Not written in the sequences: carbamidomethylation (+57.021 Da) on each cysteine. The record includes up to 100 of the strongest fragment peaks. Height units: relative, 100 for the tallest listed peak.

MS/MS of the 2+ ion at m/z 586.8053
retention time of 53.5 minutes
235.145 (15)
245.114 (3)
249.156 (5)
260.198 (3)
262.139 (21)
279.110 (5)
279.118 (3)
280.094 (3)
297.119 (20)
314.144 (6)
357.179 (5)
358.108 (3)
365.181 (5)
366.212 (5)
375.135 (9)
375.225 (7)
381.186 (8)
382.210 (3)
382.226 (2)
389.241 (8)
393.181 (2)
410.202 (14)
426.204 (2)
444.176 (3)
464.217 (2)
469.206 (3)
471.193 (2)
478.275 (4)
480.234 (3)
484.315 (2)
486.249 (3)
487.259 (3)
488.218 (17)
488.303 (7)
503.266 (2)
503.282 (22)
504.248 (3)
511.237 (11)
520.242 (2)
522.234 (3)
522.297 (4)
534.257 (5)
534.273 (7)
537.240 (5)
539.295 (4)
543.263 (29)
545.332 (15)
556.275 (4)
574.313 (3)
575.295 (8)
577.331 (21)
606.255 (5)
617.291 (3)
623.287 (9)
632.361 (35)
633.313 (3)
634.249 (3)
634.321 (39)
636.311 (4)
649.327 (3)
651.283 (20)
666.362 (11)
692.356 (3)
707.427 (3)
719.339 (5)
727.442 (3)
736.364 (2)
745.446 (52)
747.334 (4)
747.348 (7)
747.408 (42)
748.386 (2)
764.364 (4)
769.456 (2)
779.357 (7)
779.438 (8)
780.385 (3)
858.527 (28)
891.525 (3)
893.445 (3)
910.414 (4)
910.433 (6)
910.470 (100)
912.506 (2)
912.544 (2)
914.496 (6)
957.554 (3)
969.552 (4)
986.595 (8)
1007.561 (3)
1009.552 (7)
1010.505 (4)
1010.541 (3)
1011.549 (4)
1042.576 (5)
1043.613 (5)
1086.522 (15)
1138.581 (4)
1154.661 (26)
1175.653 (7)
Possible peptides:
1) YVYLMNELK - almost certain
Chemical formula: C55H85N11O15S
Share of listed intensity explained: 32%
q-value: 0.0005
Measured neutral mass: 1171.596 Da
Stretches of unproven order: L8-K9
Labelled peaks:
y7 910.470
y6 747.408
y5 634.321
y4 503.282
LMNE internal 488.218
a2 235.145
MNE internal 375.135
y3 389.241
y8 1009.552
NEL internal 357.179
b4 539.295
y7-NH3 893.445
y2 260.198
y5-NH3 617.291
y4-NH3 486.249
b3 426.204

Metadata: This sample is of Adineta vaga origin. Sample details: material: whole animal soluble protein extract. Enzymatic digestion was performed using trypsin. Instrument | timsTOF Pro.